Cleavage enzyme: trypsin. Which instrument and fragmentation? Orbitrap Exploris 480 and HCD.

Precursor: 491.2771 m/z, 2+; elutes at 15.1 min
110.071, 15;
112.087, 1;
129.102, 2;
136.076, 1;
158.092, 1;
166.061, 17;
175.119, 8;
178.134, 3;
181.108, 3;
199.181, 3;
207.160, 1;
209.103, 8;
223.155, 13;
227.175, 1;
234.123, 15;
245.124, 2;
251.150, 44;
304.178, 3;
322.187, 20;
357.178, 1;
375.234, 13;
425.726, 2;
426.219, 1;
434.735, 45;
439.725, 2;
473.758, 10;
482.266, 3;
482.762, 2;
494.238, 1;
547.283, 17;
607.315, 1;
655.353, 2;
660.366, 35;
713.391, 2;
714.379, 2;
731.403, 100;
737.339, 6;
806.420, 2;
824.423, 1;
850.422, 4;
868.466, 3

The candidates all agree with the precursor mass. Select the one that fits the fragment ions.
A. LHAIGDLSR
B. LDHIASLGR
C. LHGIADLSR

The answer is LHAIGDLSR, option A. Series b and y, matched ions: 10 for A, 3 for B and 7 for C.

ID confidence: near certain, 99%
Interpreted peaks: 731.403 (y7+), 434.735 (y8++), 251.150 (b2+), 660.366 (y6+), 322.187 (b3+), 547.283 (y5+), 110.071 (imm(H)), 223.155 (a2+), 375.234 (y3+), 175.119 (y1+), 209.103 (internal HA), 868.466 (y8+), 181.108 (internal HA-CO), 304.178 (b3-H2O+), 482.266 (precursor-H2O++), 482.762 (precursor-NH3++), 425.726 (y8-H2O++), 714.379 (y7-NH3+), 713.391 (y7-H2O+), 245.124 (y2-NH3+), 158.092 (y1-NH3+), 112.087 (imm(R-NH3)), 357.178 (internal AIGD), 607.315 (b6+), 426.219 (y8-NH3++)